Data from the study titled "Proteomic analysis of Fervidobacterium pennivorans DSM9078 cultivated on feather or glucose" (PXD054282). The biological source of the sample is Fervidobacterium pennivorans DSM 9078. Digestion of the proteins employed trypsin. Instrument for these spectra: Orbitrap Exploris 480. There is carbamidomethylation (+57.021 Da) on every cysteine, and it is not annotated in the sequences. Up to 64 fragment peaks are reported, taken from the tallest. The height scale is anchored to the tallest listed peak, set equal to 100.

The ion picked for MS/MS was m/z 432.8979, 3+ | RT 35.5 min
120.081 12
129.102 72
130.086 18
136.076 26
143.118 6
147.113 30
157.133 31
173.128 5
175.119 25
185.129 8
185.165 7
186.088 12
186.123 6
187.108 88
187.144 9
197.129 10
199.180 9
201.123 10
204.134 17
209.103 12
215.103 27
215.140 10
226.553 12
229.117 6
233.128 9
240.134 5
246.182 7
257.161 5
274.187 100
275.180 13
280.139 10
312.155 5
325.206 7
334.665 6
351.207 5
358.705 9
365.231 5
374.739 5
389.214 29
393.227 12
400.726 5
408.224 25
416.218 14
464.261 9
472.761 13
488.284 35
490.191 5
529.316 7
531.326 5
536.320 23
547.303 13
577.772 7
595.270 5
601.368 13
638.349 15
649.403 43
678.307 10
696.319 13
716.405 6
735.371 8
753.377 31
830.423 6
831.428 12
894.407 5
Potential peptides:
- TSKDYTIVDVR, high
Monoisotopic mass: 1295.6721 Da
Backbone bonds with an ion: 6 of 10
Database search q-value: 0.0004
Taxon: Fervidobacterium pennivorans
Measured neutral mass: 1295.672 Da
Stretches of unproven order: T1-Y5
Peaks accounted for: 274.187 y2; 488.284 y4; 389.214 y3; 136.076 immonium Y; 175.119 y1; 601.368 y5; 696.319 b6; 678.307 b6-18; 257.161 y2-17; 595.270 b5